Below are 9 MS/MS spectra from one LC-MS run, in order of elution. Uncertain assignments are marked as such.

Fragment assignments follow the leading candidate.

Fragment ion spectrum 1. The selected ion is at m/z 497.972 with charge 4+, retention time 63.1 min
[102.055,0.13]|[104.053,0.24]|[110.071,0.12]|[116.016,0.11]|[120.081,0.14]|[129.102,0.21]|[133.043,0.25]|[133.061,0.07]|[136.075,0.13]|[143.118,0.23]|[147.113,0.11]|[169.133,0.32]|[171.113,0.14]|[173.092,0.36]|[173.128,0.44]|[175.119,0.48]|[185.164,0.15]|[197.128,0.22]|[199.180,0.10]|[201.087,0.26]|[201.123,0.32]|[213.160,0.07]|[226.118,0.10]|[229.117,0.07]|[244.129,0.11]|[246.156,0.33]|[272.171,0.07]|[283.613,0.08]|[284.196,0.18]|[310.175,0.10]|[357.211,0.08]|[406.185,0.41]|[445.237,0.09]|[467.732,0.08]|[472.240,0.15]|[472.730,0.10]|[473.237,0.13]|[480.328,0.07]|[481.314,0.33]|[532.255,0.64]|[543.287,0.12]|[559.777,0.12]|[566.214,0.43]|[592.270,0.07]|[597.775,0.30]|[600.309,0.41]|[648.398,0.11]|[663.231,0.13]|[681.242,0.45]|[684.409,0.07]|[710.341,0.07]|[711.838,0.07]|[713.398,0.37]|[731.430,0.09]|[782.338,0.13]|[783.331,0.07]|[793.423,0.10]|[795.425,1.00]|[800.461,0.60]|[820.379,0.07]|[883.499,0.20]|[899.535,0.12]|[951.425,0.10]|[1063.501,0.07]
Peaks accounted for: 175.119 y1 +R; 246.156 y2 +A; 406.185 y3 +C[Carbamidomethyl]; 566.214 y4 +C[Carbamidomethyl]; 283.613 y4(2+); 681.242 y5 +D; 244.129 b2 +DK; 357.211 b3 +L; 472.240 b4 +D; 467.732 b8(2+); 1063.501 b9 +E; 532.255 b9(2+); 597.775 b10(2+) +M; 711.838 b12(2+) +ID; 663.231 y5-18; 226.118 b2-18; 783.331 b13-17(2+); 592.270 internal-PVHEE; 102.055 imm E; 104.053 imm M; 110.071 imm H; 133.043 imm C(cam)
Sequences that fit:
  DKLDPVHEEMIDC[Carbamidomethyl]C[Carbamidomethyl]AR at M+1 | 99%
Residues whose order the peaks leave open: D1-K2, P5-E8

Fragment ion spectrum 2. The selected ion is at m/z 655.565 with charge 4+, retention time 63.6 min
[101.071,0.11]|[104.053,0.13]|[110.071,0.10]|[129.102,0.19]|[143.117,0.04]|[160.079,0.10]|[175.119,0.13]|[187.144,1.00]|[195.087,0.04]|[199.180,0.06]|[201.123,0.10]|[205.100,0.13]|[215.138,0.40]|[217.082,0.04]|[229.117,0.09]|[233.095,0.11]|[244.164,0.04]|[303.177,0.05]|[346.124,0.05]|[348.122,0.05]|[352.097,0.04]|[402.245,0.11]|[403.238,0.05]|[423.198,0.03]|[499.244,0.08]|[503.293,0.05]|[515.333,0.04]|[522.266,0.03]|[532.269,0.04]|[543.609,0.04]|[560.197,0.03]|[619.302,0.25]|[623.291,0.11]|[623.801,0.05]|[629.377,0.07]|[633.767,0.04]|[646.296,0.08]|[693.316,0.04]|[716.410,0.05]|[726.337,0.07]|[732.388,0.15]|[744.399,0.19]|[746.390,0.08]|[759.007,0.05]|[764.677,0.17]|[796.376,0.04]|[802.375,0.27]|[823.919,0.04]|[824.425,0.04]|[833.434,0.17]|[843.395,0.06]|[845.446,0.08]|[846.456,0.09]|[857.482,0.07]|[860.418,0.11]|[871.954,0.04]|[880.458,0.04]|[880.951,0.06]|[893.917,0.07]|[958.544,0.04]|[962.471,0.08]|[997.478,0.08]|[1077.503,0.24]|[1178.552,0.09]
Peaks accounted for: 175.119 y1 +R; 303.177 y2 +Q; 503.293 y4 +LS; 860.418 y7 +NQD; 997.478 y8 +H; 499.244 y8(2+); 843.395 y15(2+); 893.917 y16(2+) +T; 693.316 y19(3+) +N[Ammonia-loss]GH; 726.337 y20(3+) +V; 764.677 y21(3+) +D; 802.375 y22(3+) +I; 215.138 b2 +TL; 187.144 a2; 195.087 internal-GH; 201.123 internal-SL; 217.082 internal-TD; 229.117 internal-ID; 101.071 imm Q; 110.071 imm H
Sequences that fit:
  TLIDVN[Ammonia-loss]GHTDSTGSLQHNQDLSQR | 65%

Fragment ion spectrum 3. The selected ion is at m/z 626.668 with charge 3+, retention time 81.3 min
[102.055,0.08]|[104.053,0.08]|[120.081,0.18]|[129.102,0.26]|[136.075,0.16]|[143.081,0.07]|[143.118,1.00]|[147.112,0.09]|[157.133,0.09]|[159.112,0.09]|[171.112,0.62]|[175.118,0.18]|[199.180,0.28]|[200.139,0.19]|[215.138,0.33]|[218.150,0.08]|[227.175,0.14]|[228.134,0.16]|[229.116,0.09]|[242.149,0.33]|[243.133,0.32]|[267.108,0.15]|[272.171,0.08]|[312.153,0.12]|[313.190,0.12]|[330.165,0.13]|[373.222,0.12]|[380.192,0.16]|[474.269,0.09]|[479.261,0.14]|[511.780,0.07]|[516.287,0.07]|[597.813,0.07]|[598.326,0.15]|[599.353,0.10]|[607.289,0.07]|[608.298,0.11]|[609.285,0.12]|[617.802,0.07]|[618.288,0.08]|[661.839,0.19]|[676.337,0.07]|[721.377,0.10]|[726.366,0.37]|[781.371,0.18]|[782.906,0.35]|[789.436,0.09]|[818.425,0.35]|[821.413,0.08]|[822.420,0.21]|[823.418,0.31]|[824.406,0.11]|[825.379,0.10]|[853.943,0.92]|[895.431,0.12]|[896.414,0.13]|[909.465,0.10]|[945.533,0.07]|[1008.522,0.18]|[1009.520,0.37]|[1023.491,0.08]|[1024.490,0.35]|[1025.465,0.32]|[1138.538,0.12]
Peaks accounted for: 175.118 y1 +R; 516.287 y9(2+); 597.813 y10(2+) +Y; 661.839 y11(2+) +Q; 726.366 y12(2+) +E; 782.906 y13(2+) +L; 818.425 y14(2+) +A; 853.943 y15(2+) +A; 171.112 b2 +AV; 242.149 b3 +A; 313.190 b4 +A; 143.118 a2; 102.055 imm E; 136.075 imm Y
Sequences that fit:
  AVAALEQYVQSSGLERR at M+1 | 99%
Residues whose order the peaks leave open: A1-V2, V9-R16

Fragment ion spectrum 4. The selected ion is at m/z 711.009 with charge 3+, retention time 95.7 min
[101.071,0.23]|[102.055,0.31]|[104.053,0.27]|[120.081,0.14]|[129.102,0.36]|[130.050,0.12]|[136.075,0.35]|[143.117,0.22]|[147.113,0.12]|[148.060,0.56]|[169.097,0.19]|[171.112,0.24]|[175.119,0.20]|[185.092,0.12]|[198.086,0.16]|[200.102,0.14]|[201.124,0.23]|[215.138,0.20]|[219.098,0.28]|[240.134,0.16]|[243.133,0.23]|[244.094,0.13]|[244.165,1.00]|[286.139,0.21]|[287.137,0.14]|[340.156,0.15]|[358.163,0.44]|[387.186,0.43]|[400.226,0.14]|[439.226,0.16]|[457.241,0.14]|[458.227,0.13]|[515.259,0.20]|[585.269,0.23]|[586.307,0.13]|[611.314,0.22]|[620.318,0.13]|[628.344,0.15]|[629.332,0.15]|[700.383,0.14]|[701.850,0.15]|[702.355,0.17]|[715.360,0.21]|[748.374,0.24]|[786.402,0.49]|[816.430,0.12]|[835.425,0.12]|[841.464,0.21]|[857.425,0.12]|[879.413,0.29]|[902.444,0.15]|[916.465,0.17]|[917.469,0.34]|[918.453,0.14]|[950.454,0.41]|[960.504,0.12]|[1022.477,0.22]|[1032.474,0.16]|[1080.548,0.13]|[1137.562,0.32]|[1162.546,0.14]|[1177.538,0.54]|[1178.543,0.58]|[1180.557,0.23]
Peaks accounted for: 148.060 y1 +E; 219.098 y2 +A; 387.186 y4 +PA; 458.227 y5 +A; 715.360 y7 +EK; 786.402 y8 +A; 1032.474 y10 +DM; 287.137 b4; 457.241 b6 +AV; 629.332 b8 +AT; 857.425 b10 +PM; 130.050 y1-18; 198.086 b3-18; 340.156 b5-18; 439.226 b6-18; 611.314 b8-18; 1080.548 b12-18; 200.102 internal-GAA; 240.134 internal-APA; 585.269 internal-PMLQD; 101.071 imm Q; 102.055 imm E; 104.053 imm M
Sequences that fit:
  GTGAAVATPMLQDMAEKAPAAE at M+1 | 80%
  GTGAAVATPMLQ[Deamidated]DMAEKAPAAE | 20%

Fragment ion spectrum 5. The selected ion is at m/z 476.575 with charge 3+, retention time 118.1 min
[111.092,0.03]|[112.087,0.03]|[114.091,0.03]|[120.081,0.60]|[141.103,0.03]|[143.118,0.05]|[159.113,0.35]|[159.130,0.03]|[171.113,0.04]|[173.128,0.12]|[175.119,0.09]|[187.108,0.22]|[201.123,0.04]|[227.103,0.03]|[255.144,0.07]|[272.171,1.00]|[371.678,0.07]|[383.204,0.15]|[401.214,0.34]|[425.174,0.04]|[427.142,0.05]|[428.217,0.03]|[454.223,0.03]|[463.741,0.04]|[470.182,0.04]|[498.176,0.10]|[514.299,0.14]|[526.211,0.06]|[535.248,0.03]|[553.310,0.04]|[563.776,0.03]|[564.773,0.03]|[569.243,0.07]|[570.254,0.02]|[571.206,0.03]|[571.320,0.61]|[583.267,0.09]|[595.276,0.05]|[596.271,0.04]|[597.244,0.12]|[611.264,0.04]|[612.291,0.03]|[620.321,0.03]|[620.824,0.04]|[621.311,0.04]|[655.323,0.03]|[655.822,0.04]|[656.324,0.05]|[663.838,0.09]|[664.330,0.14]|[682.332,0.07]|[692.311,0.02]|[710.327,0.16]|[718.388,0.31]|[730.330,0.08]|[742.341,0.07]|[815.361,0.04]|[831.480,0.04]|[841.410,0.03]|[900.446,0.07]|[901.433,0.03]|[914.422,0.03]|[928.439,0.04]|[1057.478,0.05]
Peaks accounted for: none made
Sequences that fit: no confident match

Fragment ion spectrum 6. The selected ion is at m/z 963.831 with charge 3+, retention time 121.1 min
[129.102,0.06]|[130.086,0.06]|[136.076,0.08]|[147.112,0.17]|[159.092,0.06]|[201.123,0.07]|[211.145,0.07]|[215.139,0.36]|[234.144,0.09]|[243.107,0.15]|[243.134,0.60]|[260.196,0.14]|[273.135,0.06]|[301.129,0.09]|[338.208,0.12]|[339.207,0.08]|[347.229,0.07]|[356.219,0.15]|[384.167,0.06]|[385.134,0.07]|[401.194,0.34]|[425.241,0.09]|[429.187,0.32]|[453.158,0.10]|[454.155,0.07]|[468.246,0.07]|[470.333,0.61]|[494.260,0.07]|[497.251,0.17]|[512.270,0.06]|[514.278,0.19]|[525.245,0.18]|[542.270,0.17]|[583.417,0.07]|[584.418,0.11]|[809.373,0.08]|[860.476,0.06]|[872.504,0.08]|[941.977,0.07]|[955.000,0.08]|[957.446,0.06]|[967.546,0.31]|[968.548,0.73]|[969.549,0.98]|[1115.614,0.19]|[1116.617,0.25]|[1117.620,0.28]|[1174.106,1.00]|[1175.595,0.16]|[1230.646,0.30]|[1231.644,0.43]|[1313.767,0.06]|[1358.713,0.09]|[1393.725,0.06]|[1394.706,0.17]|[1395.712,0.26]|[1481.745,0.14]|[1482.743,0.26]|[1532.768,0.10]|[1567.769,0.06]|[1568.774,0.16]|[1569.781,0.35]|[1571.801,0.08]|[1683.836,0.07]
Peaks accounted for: 147.112 y1 +K; 1358.713 y12; 1532.768 y14 +SS; 1174.106 y22(2+); 1230.646 y23(2+) +I; 243.107 b3 +GAN; 429.187 b4 +W; 542.270 b5 +I; 129.102 y1-18; 130.086 y1-17; 201.123 y2-17; 525.245 b5-17; 401.194 a4; 514.278 a5; 468.246 internal-PADAL; 159.092 imm W
Sequences that fit:
  GANWIPADALFSLSSPEKTEDLLQSAK at M+1 | 60%

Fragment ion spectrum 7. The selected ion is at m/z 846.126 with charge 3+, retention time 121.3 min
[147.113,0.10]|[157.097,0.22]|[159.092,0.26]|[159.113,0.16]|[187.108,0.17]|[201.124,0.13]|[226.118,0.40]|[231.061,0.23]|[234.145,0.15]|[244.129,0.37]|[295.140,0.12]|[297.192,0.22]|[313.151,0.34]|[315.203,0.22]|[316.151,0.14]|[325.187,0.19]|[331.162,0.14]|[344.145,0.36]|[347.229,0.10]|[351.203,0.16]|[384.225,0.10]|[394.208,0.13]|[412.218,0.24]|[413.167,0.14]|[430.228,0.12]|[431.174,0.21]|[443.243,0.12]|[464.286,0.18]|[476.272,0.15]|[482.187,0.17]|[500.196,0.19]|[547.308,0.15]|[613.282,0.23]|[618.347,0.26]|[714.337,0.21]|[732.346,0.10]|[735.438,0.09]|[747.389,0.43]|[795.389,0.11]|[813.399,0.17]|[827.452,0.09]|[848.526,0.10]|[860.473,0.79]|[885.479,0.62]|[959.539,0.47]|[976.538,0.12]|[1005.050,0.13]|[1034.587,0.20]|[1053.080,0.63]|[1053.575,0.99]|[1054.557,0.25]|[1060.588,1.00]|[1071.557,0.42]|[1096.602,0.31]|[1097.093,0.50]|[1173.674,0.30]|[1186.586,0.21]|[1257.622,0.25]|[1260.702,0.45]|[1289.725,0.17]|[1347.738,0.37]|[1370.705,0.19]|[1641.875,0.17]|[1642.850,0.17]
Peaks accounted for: 147.113 y1 +K; 885.479 y7; 443.243 y7(2+); 1071.557 y8 +W; 1186.586 y9 +D; 1257.622 y10 +A; 1370.705 y11 +L; 1053.080 y19(2+); 157.097 b2 +VG; 244.129 b3 +S; 430.228 b5 +VS; 226.118 b3-18; 325.187 b4-18; 412.218 b5-18; 331.162 internal-GSVS; 351.203 internal-PGPV; 464.286 internal-PGPVI; 159.092 imm W; 1053.575 y19(2+) iso1
Sequences that fit:
  VGSVSPGPVISALLADWPEENLRK at M+2 | 90%
Residues whose order the peaks leave open: V1-G2, V4-S5, P6-L13, P18-R23

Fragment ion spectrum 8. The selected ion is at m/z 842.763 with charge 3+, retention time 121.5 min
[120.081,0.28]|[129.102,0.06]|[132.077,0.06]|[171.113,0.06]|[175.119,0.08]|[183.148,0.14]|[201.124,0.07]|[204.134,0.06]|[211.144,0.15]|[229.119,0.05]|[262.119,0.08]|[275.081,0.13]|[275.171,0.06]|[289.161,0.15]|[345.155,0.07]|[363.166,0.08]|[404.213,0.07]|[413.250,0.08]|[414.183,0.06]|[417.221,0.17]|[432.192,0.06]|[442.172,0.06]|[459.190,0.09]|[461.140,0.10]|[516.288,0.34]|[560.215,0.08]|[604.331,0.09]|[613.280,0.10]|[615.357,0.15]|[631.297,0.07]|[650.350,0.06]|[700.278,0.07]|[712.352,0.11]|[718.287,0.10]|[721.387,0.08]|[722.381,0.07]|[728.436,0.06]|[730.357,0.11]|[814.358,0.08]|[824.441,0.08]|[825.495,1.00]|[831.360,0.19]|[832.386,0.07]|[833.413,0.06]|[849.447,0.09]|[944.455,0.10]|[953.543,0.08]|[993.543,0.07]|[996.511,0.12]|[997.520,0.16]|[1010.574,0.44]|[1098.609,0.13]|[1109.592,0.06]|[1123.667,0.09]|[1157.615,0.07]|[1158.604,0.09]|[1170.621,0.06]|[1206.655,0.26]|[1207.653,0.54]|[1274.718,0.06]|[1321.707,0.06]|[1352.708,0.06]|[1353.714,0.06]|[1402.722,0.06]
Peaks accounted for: 175.119 y1 +R; 289.161 y3 +GG; 417.221 y4 +Q; 516.288 y5 +V; 615.357 y6 +V; 728.436 y7 +L; 825.495 y8 +P; 413.250 y8(2+); 953.543 y9 +Q; 1010.574 y10 +G; 1123.667 y11 +L; 1352.708 y13 +ND; 275.081 b2 +NC[Carbamidomethyl]; 461.140 b4 +AD; 560.215 b5 +V; 718.287 b7 +SA; 831.360 b8 +I; 944.455 b9 +L; 993.543 y10-17; 700.278 b7-18; 171.113 internal-LG; 183.148 internal-PL-28; 201.124 internal-LS; 211.144 internal-PL; 229.119 internal-DL; 1353.714 y13 iso1
Sequences that fit:
  NC[Carbamidomethyl]ADVSAILSAANDLGQPLVVQGGR at M+1 | 55%
  NC[Carbamidomethyl]ADVSAILSAAN[Deamidated]DLGQPLVVQGGR | 45%
Protein: Oxidoreductase (pRL120180, Q1M4S8)
Organism: Rhizobium johnstonii

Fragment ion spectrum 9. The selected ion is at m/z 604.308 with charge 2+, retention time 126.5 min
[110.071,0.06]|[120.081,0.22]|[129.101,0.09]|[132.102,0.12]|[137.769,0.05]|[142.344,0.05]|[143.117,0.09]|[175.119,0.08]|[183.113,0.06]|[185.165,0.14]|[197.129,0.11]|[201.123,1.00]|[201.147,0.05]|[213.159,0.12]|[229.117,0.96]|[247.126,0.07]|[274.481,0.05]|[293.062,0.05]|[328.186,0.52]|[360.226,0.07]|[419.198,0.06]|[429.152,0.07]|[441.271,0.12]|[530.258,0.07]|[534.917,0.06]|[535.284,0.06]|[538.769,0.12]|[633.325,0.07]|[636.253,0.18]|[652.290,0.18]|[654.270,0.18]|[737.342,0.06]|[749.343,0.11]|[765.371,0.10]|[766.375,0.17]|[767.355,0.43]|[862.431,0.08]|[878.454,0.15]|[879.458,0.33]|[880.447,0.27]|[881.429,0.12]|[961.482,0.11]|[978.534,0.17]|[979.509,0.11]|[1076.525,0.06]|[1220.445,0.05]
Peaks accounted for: 132.102 y1 +I; 429.152 y4 +SAD[Cation:Al]; 654.270 y6 +PQ; 767.355 y7 +L; 880.447 y8 +I; 979.509 y9 +V; 229.117 b2 +DL; 328.186 b3 +V; 441.271 b4 +I; 1076.525 b10; 636.253 y6-18; 749.343 y7-18; 862.431 y8-18; 961.482 y9-18; 201.123 a2; 185.165 internal-LV-28; 213.159 internal-LV
Sequences that fit:
  DLVILPQSADI with an aluminium ion in place of three protons (+23.958 Da) (unlocalised) | 90%

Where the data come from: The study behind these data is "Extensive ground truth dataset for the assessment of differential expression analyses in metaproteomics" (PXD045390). FASP (pure cultures, matrix 1) or S-Trap (matrices 2, 3) lysis and tryptic digestion, C18 desalting; peptides mixed at defined ratios; 1 µg on 75 cm C18 nanoLC, 140 min gradient, Orbitrap Exploris 480 DDA top15. Proteins were cut into peptides with trypsin. Acquired on Orbitrap Exploris 480 with HCD.